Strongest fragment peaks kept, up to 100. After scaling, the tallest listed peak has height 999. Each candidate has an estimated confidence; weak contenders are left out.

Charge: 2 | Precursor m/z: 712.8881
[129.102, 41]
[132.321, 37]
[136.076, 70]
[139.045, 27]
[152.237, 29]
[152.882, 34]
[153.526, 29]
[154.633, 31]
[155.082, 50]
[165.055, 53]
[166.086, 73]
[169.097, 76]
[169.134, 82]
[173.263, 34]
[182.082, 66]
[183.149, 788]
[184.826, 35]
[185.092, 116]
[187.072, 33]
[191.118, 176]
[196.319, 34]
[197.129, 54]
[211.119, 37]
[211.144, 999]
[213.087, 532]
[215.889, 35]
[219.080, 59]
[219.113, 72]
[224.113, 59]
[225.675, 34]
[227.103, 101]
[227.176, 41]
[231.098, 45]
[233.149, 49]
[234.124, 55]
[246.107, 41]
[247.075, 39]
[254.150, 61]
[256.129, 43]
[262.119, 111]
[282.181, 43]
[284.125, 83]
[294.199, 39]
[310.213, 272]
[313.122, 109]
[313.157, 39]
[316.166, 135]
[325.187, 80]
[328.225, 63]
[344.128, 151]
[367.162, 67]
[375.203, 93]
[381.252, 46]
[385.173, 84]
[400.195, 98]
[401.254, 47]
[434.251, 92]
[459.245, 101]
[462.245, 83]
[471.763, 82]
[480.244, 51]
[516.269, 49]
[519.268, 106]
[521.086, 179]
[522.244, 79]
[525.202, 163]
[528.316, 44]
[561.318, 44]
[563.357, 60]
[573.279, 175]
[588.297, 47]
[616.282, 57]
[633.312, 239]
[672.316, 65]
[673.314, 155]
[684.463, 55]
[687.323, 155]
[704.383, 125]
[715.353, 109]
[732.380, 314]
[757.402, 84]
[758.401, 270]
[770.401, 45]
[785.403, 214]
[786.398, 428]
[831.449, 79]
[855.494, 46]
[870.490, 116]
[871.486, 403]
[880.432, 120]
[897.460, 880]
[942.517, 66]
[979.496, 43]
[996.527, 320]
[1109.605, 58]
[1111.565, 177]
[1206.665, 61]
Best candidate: FAPIVPINHGNVF (prob. 99%)
Modifications: none
Theoretical neutral mass: 1423.7612 Da
Error: +0.3 ppm
Taxon: Caenorhabditis elegans
Observed mass: 1423.762 Da
Specificity: one end was not made by the enzyme
Fragment matches: {"166.086": "y1+", "191.118": "a2+", "219.113": "b2+", "282.181": "int(API)", "310.213": "int(PIV)", "316.166": "b3+", "325.187": "int(PIN)", "381.252": "int(APIV)", "462.245": "int(PINH)", "519.268": "int(PINHG)", "528.316": "b5+", "573.279": "y5+", "633.312": "int(PINHGN)", "687.323": "y6+", "880.432": "y8-NH3+", "897.460": "y8+", "979.496": "y9-NH3+", "996.527": "y9+", "1109.605": "y10+", "1206.665": "y11+"}

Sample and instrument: Taxonomy: Caenorhabditis elegans. Recorded for this sample: strain: syp-4::ha(ie29); gfp::cosa-1(meIs8); genotype: HA-tagged SYP-4, GFP-tagged COSA-1; material: meiotic nuclei from germline; time: young adult (48 hours after L1); medium: peptone-enriched nematode growth medium with E. coli OP50; treatment: bait: anti-HA antibody (SYP-4::HA); extract: anti-HA immunoprecipitation, in-gel digestion. Proteins were subjected to digestion with chymotrypsin.